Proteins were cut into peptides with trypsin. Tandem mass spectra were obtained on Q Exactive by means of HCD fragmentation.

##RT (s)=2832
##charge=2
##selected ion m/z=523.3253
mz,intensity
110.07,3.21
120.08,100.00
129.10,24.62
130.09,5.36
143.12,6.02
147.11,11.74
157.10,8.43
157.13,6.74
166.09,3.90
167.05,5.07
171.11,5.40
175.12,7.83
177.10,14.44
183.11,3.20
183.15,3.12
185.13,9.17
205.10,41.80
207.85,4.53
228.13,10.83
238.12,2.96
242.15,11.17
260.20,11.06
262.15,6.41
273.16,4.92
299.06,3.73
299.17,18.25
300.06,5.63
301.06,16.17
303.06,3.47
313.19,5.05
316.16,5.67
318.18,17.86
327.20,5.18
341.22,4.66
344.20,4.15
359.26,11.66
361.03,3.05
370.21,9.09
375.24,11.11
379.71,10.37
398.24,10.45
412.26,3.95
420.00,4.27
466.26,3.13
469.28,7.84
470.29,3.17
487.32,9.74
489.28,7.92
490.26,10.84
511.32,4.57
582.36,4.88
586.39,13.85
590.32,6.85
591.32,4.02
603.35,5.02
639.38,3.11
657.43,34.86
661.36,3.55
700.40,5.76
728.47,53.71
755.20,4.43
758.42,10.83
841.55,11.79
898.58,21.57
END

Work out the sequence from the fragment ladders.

Precursor neutral mass is 1044.636 Da (m/z 523.3253, charge state 2+).

The y ions, taken from the C-terminus, build up from water plus a proton (19.018):
y1 147.11: +128.09 = K
y2 260.20: +113.09 = L/I
y3 359.26: +99.06 = V
y4 487.32: +128.06 = Q
y5 586.39: +99.07 = V
y6 657.43: +71.04 = A
y7 728.47: +71.04 = A
y8 841.55: +113.08 = L/I
y9 898.58: +57.03 = G
From: last y ion; to: whole peptide (MH+); difference: 147.06 = F

The b series goes from the N-terminus, and its starting value is a proton (1.007):
b2 205.10: +204.09 = a gap, perhaps F + G
b3 318.18: +113.08 = L/I

The match is FGLAAVQVLK (calculated mass 1044.633 Da). The steps do not tell L from I, so the letters chosen there are not shown by the ladders.

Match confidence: secure, 99%
Peaks accounted for: 120.08 is F immonium | 129.10 is y1-H2O | 130.09 is y1-NH3 | 143.12 is int(GL-CO) | 147.11 is y1 | 157.13 is int(LA-CO) | 171.11 is int(GL) | 177.10 is a2 | 185.13 is int(LA) | 205.10 is b2 | 228.13 is int(VQ) | 242.15 is int(GLA) | 260.20 is y2 | 299.17 is int(AVQ) | 313.19 is int(GLAA) | 318.18 is b3 | 327.20 is int(VQV) | 341.22 is int(QVL) | 359.26 is y3 | 370.21 is int(AAVQ) | 398.24 is int(AVQV) | 470.29 is y4-NH3 | 487.32 is y4 | 586.39 is y5 | 657.43 is y6 | 728.47 is y7 | 841.55 is y8 | 898.58 is y9